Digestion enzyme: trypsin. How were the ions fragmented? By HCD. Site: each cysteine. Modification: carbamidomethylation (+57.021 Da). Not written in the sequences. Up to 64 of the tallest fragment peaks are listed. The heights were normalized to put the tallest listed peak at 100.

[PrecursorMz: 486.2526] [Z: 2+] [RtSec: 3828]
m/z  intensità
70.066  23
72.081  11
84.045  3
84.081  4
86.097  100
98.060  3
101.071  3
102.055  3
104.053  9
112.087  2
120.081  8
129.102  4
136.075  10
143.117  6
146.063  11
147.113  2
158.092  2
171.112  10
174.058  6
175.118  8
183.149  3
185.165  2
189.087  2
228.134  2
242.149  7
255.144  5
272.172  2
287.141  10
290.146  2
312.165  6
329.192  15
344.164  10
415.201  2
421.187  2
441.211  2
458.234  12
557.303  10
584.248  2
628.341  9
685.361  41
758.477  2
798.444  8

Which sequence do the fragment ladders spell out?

The precursor is at m/z 486.2526, its charge is 2+, and its neutral mass is 970.491 Da.

y ladder from the C-terminus, baseline water + proton = 19.018:
y1 175.118: +156.100 = R
y2 272.172: +97.054 = P
y3 329.192: +57.020 = G
y4 458.234: +129.042 = E
y5 557.303: +99.069 = V
y6 628.341: +71.038 = A
y7 685.361: +57.020 = G
y8 798.444: +113.083 = L/I
Step from the last y ion to MH+: 173.05 = M with the terminal +42.01

We read the b series from the N-terminus, starting from a proton (1.007):
b1 174.058: +173.051 = M with the terminal +42.01
b2 287.141: +113.083 = L/I
b3 344.164: +57.023 = G
b4 415.201: +71.037 = A

The peptide matched here is (+42.01)-MLGAVEGPR; its mass is calculated as 970.491 Da. Telling L from I takes more than these masses.

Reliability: 99%
What each peak is:
  175.12 y1+
  272.17 y2+
  329.19 y3+
  458.23 y4+
  557.30 y5+
  628.34 y6+
  685.36 y7+
  798.44 y8+
  174.06 b1+
  287.14 b2+
  344.16 b3+
  415.20 b4+
  158.09 y1-NH3+
  255.14 y2-NH3+
  312.17 y3-NH3+
  441.21 y4-NH3+
  146.06 a1+
  143.12 internal LG-CO
  171.11 internal LG
  228.13 internal GAV
  242.15 internal LGA
  70.07 imm(P)
  72.08 imm(V)
  84.05 imm(E-H2O)
  86.10 imm(L/I)
  102.06 imm(E)
  104.05 imm(M)
  112.09 imm(R-NH3)